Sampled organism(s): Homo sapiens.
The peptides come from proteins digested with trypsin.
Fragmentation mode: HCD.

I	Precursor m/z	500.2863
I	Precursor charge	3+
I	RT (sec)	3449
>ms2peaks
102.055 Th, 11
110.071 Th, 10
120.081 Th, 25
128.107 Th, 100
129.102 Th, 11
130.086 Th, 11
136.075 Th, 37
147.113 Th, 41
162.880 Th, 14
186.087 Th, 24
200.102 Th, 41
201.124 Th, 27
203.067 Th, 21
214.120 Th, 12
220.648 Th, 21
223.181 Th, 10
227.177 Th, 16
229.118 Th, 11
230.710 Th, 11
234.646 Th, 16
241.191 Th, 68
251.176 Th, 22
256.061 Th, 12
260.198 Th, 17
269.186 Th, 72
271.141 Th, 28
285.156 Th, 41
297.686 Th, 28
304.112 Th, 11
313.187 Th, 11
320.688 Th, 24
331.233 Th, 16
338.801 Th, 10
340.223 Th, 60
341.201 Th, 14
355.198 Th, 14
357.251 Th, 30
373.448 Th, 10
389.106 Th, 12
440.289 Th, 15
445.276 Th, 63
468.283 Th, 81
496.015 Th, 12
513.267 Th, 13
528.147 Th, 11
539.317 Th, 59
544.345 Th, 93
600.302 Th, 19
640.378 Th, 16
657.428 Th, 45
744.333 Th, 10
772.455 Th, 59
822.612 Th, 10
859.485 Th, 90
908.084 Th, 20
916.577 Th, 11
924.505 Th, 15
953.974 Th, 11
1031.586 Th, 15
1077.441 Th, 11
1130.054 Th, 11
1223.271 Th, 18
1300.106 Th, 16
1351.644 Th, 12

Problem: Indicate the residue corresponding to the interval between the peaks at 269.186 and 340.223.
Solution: Observed difference: 71.037. Matching residue: alanine (A). Residue mass: 71.037.

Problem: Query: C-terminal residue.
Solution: Lysine, written K.

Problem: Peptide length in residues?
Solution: 14 residues long.

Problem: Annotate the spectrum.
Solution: y_1+ +K (147.113), y_2+ +I (260.198), y_3+ +A (331.233), y_4+ +N (445.276), y_5+ +V (544.345), y_6+ +L (657.428), y_7+ +D (772.455), y_8+ +S (859.485), y_10+ +AT (1031.586), b_2+ +[Acetyl]-IL (269.186), b_3+ +A (340.223), b_4+ +Q (468.283), b_5+ +A (539.317), y_1-H2O+ (129.102), y_1-NH3+ (130.086), b_2-H2O+ (251.176), a_1+ (128.107), a_2+ (241.191), a_4+ (440.289), int. NA (186.087), int. AQ (200.102), int. DL-CO (201.124), int. SD (203.067), int. VN (214.120), int. DL (229.118), int. AQA (271.141), int. VNA (285.156), int. TSD (304.112), int. LAQ (313.187)

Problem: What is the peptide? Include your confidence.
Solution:
1) [Acetyl]-ILAQATSDLVNAIK - confident